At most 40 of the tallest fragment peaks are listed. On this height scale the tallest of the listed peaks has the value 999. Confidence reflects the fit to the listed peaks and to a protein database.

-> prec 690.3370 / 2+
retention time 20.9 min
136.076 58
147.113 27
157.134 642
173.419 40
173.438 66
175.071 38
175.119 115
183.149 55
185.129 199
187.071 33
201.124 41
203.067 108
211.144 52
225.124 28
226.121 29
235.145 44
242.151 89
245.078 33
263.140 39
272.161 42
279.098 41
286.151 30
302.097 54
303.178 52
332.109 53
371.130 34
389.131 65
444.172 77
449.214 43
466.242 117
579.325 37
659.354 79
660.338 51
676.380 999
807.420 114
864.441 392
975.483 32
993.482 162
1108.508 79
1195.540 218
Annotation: 175.119 y1; 303.178 y2; 466.242 y3; 579.325 y4; 676.380 y5; 807.420 y6; 864.441 y7; 993.482 y8; 1108.508 y9; 1195.540 y10; 185.129 b2; 272.161 b3; 286.151 y2-NH3; 449.214 y3-NH3; 659.354 y5-NH3; 157.134 a2; 175.071 internal SD-CO; 183.149 internal PI-CO; 187.071 internal EG; 201.124 internal IS; 203.067 internal SD; 211.144 internal PI; 245.078 internal DE; 302.097 internal DEG; 332.109 internal SDE; 389.131 internal SDEG; 136.076 Y immonium
Sequence: AISDEGMPIYQR (0.99)
Mods: none
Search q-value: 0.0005
Observed mass: 1378.659 Da
Order not shown by the fragments: A1-I2

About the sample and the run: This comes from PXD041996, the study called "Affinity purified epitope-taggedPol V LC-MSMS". The sample is from Arabidopsis thaliana. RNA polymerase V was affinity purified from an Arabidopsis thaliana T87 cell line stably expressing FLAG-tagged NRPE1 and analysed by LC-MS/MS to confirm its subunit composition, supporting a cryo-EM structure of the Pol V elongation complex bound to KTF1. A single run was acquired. The sample: strain: T87 cell line; material: cultured cells; genotype: stably expressing 3xFLAG-10xHis-NRPE1 and GFP; extract: anti-FLAG affinity purified Pol V complex; medium: JPL3 medium. For digestion, trypsin was used. How were the spectra acquired? On Q Exactive, using HCD.